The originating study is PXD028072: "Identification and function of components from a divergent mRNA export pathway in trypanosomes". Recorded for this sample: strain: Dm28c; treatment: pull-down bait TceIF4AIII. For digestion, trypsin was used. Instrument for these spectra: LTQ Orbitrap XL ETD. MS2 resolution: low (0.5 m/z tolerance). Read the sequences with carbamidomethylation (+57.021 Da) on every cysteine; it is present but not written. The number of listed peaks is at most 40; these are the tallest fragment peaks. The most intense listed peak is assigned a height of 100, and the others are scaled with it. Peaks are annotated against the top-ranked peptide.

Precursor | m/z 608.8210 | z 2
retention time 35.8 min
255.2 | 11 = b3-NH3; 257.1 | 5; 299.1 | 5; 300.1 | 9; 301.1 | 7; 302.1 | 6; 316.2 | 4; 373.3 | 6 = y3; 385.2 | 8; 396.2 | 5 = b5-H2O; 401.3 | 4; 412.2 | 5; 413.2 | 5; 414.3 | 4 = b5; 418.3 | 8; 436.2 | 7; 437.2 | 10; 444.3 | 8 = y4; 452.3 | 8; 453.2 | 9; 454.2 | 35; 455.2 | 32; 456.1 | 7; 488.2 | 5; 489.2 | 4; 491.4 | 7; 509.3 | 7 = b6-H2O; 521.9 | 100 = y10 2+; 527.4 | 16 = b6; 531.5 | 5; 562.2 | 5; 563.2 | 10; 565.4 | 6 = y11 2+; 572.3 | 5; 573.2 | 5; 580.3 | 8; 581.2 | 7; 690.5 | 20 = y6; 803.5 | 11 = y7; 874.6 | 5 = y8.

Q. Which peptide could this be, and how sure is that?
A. SSPAALVM(+15.99)APTR - secure

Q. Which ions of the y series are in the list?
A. y3, y4, y6, y7, y8, y10 and y11.

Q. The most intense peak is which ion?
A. Peak m/z 521.9 -> y10 2+: the last 10 residues (PAALVMAPTR), charge 2+.

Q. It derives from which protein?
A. Probable eukaryotic initiation factor 4A (TCDM_00483, V5BS80), residues 208 to 219.

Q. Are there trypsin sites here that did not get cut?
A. Zero missed sites.